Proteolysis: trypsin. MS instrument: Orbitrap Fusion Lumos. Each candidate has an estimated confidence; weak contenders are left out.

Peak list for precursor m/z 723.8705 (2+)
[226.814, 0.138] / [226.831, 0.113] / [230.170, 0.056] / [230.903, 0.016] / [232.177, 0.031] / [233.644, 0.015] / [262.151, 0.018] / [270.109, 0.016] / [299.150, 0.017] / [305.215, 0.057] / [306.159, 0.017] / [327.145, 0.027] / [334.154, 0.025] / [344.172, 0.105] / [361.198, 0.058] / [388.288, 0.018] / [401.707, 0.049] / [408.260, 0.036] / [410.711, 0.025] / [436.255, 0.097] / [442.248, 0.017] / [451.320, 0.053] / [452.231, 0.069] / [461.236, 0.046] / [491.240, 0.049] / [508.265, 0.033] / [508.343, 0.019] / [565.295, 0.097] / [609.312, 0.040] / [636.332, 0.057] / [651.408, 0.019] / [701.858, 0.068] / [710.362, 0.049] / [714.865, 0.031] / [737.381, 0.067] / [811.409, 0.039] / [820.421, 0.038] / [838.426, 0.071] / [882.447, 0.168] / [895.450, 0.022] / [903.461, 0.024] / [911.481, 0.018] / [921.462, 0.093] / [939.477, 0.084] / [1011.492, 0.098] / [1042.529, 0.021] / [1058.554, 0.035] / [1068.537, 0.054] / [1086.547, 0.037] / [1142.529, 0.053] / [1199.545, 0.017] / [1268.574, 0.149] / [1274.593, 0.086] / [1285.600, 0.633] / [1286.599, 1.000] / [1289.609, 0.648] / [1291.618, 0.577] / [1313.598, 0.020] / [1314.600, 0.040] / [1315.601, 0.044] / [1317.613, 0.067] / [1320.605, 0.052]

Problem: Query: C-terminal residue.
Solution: Arginine [R].

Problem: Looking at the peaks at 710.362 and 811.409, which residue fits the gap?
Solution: The residue matching the gap of 101.047 is threonine (T), residue mass 101.048.

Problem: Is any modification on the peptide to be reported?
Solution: Yes. The peptide carries the following: a TMTpro tag on the N-terminus.

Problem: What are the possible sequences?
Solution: [TMTpro]-MEATTTFWR
Posterior probability: 0.99

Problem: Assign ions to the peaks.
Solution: {"305.215": "tag ion", "344.172": "y2-17", "361.198": "y2", "408.260": "a1", "436.255": "b1", "491.240": "y3-17", "508.265": "y3", "565.295": "b2", "609.312": "y4", "636.332": "b3", "710.362": "y5", "714.865": "prec-18(2+)", "737.381": "b4", "811.409": "y6", "820.421": "b5-18", "838.426": "b5", "882.447": "y7", "911.481": "a6", "921.462": "b6-18", "939.477": "b6", "1011.492": "y8", "1058.554": "a7", "1068.537": "b7-18", "1086.547": "b7"}

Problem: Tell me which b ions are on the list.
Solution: b1, b2, b3, b4, b5, b6 and b7.